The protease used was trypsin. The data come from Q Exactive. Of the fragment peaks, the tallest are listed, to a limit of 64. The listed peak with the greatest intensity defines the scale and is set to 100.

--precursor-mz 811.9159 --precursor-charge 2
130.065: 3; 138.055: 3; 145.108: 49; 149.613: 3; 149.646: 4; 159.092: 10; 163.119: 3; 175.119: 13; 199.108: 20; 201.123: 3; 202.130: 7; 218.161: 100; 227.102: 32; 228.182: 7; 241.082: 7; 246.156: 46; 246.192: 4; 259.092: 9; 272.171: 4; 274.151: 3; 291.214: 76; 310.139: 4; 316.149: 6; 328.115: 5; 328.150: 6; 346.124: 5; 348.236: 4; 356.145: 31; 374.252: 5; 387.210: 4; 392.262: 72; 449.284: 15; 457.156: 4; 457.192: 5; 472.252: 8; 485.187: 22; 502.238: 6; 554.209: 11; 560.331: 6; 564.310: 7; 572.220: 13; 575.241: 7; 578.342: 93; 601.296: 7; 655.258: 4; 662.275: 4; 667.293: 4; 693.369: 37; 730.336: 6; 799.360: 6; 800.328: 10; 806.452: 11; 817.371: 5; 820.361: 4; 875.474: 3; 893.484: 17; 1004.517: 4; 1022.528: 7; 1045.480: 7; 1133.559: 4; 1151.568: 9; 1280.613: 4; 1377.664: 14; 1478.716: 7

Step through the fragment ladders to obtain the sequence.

The precursor has m/z 811.9159 and charge 2+, which gives a neutral mass of 1621.817 Da.

y series, C-terminal residue first, counted from water plus a proton (19.018):
y1 291.214: +272.196 = K(+144.10)
y2 392.262: +101.048 = T
y3 578.342: +186.080 = W
y4 693.369: +115.027 = D
y5 806.452: +113.083 = L/I
y6 893.484: +87.032 = S
y7 1022.528: +129.044 = E
y8 1151.568: +129.040 = E
y9 1280.613: +129.045 = E
y10 1377.664: +97.051 = P
The gap from the last y ion to the whole peptide (MH+) is 245.16, which corresponds to T with the terminal +144.10

b ions, from the N-terminus, starting at a proton (1.007):
b1 246.156: +245.149 = T with the terminal +144.10
b3 472.252: +226.096 = perhaps E + P (order unknown)
b4 601.296: +129.044 = E
b5 730.336: +129.040 = E
b6 817.371: +87.035 = S
b8 1045.480: +228.109 = perhaps D + L/I, or E + V, or M + P (order unknown)
Subtract the last b ion from the whole peptide (MH+, less water): 559.33 = a gap (residues unknown)

Result: [iTRAQ4plex]-TPEEESIDWTK[iTRAQ4plex], 1621.808 Da (calculated). The steps do not tell L from I, so the letters chosen there are not shown by the ladders.

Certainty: very likely, 90%
Fragment assignments:
218.161	a1
578.342	y3
291.214	y1
392.262	y2
145.108	intact tag
246.156	b1
693.369	y4
227.102	internal PE
356.145	internal PEE
485.187	internal PEEE
199.108	internal PE-CO
893.484	y6
1377.664	y10
572.220	internal PEEES
806.452	y5
159.092	imm W
259.092	internal EE
1151.568	y8
472.252	b3
1045.480	b8
1022.528	y7
241.082	internal EE-H2O
601.296	b4
799.360	b6-H2O
560.331	y3-H2O
730.336	b5
316.149	internal SID
374.252	y2-H2O
817.371	b6
346.124	internal EES
328.115	internal EES-H2O
1280.613	y9
1133.559	y8-H2O
1004.517	y7-H2O
201.123	internal SI
875.474	y6-H2O